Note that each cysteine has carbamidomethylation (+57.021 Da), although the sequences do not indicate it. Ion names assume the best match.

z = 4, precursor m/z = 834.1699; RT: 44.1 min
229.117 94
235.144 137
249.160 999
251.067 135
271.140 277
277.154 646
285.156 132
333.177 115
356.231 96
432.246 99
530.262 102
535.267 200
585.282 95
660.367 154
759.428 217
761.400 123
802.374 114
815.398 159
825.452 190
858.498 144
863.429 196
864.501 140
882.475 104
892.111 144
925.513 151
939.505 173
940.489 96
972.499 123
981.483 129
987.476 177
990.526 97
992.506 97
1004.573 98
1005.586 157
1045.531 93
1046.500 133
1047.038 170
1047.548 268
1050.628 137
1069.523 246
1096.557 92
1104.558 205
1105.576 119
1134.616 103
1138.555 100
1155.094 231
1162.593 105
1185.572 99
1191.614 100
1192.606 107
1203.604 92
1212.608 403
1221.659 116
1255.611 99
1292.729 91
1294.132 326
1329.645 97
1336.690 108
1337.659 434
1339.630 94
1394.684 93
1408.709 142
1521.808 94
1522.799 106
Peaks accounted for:
internal VE: 229.117
a2: 249.160
internal VGN: 271.140
b2: 277.154
internal GNL: 285.156
y3: 333.177
y4: 432.246
b5-NH3: 530.262
b6: 660.367
y7: 759.428
y13^2+: 761.400
y14^2+: 825.452
y8: 858.498
b23^3+: 892.111
y16^2+: 925.513
y18^2+: 1047.038
y18^2+ iso1: 1047.548
y19^2+: 1104.558
y20^2+: 1155.094
y21-H2O^2+: 1203.604
y21^2+: 1212.608
y22^2+: 1294.132
b23^2+: 1337.659
y12: 1408.709
y13: 1521.808
y13 iso1: 1522.799
Interpretation: IYVGNLSYDTDNESLKICFDKVVEVVDAK [almost certain]
PTMs: only the fixed ones; Chemical formula: C148H233N35O50S; Error: +0.6 ppm; Backbone bonds with an ion: 16 of 28; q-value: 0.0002

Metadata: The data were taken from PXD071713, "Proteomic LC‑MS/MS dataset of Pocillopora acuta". In terms of species, the sample is from Pocillopora acuta. Conditions of this sample: material: whole larvae (pool of 10); time: planula larva. Digested with trypsin. The mass spectrometer used was Q Exactive HF, with HCD as the fragmentation method.